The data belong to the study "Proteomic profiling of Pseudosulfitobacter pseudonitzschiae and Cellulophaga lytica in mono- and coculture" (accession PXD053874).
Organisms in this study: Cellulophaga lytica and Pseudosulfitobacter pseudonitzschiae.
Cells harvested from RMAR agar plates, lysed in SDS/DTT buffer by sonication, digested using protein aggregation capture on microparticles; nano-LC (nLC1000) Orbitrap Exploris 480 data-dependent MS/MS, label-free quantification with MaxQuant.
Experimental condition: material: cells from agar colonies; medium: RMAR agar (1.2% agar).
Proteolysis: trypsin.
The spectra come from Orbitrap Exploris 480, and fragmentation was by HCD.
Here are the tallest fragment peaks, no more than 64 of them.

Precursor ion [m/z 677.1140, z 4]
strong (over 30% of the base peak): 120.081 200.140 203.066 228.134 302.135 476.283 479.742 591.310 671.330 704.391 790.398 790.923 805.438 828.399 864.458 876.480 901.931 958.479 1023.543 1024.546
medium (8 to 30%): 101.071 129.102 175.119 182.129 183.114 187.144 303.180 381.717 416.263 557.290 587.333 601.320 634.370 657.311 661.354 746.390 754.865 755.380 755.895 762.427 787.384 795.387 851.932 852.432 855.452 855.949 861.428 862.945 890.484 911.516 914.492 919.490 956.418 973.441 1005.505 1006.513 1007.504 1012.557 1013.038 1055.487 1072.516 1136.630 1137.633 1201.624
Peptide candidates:
1) VAHINVQQLLQEMPAMKQADAELK (very likely)
Mods: none
Intensity explained: 10%
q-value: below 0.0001
Protein match: Outer membrane chaperone Skp (OmpH) (Celly_1948, F0RD69)
Residues: 27-50
Protein's organism: Cellulophaga lytica
Order not fixed by the main ion series: V1-V6, Q11-M13, P14-K24
Peak labels: 1201.624 -> y11, 601.320 -> y11(2+), 795.387 -> y14(2+), 851.932 -> y15(2+), 634.370 -> b6, 762.427 -> b7, 381.717 -> b7(2+), 890.484 -> b8, 129.102 -> y1-18, 557.290 -> y5-18, 101.071 -> imm. Q, 852.432 -> y15(2+) iso1
Probably co-isolated: SDVFAEDKLFATLDTTVR (3+), giving 175.119 -> y1, 203.066 -> b2, 302.135 -> b3, 476.283 -> y4, 591.310 -> y5, 704.391 -> y6, 805.438 -> y7, 876.480 -> y8, 1023.543 -> y9, 1136.630 -> y10